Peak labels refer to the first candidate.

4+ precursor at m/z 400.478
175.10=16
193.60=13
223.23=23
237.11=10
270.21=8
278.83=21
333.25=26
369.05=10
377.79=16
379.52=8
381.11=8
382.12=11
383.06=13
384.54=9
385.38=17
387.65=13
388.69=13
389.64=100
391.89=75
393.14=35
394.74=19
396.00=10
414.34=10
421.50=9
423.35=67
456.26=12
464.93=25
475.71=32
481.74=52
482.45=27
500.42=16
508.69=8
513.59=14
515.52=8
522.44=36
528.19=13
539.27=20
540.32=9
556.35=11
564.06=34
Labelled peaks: y1 +R = 175.10, y4 +PQR = 556.35, y6++ +PT = 377.79, y7++ +S = 421.50, y8++ +S = 464.93, y9++ +T = 515.52, y10++ +P = 564.06, b1++ +[TMT6plex]-R = 193.60, b2++ +S = 237.11, b6++ = 423.35, b8++ +PT = 522.44, b11+++ +PQR = 475.71
Proposed sequence: [TMT6plex]-RSPTSSPTPQRR
Probability correct: 0.99
Modifications: a TMT 6/10/11-plex tag on the N-terminus; Calculated mass: 1597.8851 Da; Explained intensity: 31%; Bonds covered: 8 of 11; Source protein: Dynamin-1 (Dnm1, P39053); Observed mass: 1597.883 Da; Residues whose order the peaks leave open: P7-T8, P9-R11

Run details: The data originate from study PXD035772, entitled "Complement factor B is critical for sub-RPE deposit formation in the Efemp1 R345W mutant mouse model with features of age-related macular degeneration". Sample source (organism): Mus musculus. Protease used: trypsin. The instrument was Orbitrap Fusion Lumos, and the fragmentation method was CID. Fragment m/z values are accurate only to about 0.5.